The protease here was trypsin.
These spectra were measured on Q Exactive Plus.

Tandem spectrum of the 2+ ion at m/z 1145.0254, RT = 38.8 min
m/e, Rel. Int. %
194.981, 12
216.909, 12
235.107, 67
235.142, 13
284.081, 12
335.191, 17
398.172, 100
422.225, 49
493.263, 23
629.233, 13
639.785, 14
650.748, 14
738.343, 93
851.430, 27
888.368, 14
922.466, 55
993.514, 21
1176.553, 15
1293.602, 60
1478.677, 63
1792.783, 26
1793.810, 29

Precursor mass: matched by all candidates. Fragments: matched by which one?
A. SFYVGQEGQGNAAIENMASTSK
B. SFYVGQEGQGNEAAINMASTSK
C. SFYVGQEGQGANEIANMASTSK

Which one? B, SFYVGQEGQGNEAAINMASTSK. The number of matched b and y ions is 9 for A, 12 for B and 10 for C.

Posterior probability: 99%
Peak labels:
235.107: b2
335.191: y3
398.172: b3
422.225: y4
493.263: y5
738.343: y7
851.430: y8
922.466: y9
993.514: y10
1293.602: y13
1478.677: y15
1792.783: y18